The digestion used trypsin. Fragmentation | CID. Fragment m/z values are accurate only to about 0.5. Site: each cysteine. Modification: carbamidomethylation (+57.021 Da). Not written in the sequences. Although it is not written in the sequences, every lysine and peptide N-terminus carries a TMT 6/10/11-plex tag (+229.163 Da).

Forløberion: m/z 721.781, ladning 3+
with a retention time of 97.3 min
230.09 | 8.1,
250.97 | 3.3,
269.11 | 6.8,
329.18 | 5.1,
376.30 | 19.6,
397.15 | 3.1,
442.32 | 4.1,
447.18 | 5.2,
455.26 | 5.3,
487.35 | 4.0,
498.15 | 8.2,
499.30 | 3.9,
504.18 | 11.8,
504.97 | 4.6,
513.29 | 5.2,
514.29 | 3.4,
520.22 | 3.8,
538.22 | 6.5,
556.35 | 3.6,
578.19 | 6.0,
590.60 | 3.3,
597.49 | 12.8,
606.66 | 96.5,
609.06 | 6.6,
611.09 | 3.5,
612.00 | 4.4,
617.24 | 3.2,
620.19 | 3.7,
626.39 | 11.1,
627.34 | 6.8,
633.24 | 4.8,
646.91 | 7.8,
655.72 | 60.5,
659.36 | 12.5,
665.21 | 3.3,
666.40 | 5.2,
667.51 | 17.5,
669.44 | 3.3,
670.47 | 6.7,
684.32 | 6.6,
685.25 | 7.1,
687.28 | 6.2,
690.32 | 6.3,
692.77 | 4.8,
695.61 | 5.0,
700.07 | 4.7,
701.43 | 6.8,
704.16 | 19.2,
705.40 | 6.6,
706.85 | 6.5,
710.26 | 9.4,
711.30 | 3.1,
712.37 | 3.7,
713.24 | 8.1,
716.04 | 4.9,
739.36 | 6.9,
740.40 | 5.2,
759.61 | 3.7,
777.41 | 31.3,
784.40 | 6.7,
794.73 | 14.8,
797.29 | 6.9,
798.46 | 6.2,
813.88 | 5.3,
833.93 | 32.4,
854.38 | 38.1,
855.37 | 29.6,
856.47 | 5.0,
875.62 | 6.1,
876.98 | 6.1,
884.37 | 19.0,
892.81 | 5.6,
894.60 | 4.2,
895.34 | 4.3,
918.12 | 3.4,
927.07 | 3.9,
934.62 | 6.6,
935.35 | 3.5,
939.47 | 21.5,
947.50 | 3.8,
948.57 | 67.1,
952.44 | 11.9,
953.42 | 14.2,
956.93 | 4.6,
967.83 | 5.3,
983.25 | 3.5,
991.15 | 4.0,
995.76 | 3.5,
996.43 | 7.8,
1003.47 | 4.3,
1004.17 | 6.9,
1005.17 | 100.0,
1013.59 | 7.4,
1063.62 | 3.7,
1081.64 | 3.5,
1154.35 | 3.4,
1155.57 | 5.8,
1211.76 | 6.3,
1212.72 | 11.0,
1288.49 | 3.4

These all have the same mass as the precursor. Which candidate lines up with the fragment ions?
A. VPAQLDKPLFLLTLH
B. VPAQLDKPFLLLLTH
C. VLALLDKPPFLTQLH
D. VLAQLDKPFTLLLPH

(C)
Tally of matched b and y ions: 12 for A, 9 for B, 22 for C and 6 for D.

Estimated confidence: 0.99
Peaks accounted for: 269.11 is y2, 329.18 is b1, 397.15 is y3, 442.32 is b2, 498.15 is y4, 513.29 is b3, 597.49 is b7-H2O²⁺, 606.66 is b7²⁺, 626.39 is b4, 655.72 is y9²⁺, 713.24 is y10²⁺, 739.36 is b5, 777.41 is b10²⁺, 833.93 is b11²⁺, 854.38 is b6, 884.37 is b12²⁺, 939.47 is b13-NH3²⁺ or b13-H2O²⁺, 948.57 is b13²⁺, 952.44 is y8, 1211.76 is b7